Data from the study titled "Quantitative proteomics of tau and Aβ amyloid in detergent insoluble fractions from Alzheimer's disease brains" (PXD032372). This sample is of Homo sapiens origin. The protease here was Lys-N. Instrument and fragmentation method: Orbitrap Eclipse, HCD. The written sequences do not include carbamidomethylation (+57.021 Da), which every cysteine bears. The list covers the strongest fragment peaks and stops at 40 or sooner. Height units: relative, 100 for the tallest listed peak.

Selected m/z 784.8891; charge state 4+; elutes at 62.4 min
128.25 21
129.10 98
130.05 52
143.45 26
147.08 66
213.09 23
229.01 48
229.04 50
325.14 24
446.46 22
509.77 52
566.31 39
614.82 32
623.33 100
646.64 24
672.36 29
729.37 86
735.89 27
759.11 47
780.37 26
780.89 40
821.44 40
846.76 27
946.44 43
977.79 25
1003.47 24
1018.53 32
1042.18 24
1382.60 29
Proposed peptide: KEQERLAYINPDLALEEKNKGNECFQ - probable, 90%
Modifications: only the fixed ones; Elemental formula: C135H214N38O46S; Error: -0.7 ppm; Matched intensity: 53%; Bonds covered: 7 of 25; Order not fixed by the main ion series: K1-Y8, P11-D12, L13-A14, E16-F25
Interpreted peaks: 147.08 = y_1 | 1382.60 = y_11 | 946.44 = y_16(2+) | 1003.47 = y_17(2+) | 1018.53 = b_8 | 509.77 = b_8(2+) | 566.31 = b_9(2+) | 623.33 = b_10(2+) | 729.37 = b_12(2+) | 821.44 = b_14(2+) | 130.05 = y_1-17 | 614.82 = b_10-17(2+) | 213.09 = internal PD